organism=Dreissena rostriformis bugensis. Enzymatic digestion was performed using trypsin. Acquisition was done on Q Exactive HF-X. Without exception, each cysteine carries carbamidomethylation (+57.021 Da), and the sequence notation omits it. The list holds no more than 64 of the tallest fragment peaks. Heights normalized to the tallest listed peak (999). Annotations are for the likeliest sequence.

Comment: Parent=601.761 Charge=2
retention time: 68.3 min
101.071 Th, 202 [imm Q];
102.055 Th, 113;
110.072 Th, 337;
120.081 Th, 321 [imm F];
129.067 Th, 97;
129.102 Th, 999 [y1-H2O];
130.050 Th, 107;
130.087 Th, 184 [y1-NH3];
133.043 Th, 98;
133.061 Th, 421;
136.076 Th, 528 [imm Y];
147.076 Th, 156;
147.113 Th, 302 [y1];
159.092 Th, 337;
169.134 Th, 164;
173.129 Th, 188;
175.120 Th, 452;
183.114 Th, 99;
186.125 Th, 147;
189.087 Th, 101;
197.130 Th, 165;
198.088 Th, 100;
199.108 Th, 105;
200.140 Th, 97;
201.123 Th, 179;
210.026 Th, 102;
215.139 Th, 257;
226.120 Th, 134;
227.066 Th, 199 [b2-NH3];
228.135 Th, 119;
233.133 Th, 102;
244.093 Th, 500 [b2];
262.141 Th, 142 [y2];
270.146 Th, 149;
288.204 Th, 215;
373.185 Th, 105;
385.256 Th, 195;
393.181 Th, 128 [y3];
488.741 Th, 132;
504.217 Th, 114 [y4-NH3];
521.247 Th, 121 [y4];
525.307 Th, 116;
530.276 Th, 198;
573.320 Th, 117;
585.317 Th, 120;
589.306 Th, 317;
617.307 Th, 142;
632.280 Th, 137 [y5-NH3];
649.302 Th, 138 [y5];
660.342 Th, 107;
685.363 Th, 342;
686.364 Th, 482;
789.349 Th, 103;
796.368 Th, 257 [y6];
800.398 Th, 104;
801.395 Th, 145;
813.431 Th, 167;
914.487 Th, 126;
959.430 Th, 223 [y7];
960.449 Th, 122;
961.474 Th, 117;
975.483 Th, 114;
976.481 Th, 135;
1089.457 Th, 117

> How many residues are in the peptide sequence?
9 residues in total.

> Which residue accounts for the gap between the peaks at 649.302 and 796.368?
That is a gap of 147.066, so it matches phenylalanine (F) (residue mass 147.068).

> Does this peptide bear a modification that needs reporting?
No, none.

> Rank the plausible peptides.
DQYFQQMDK
Estimated confidence: secure, 99%

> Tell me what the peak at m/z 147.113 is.
That's y1 at m/z 147.113, in other words the last residue (K), charge 1+.

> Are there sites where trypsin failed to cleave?
It has none.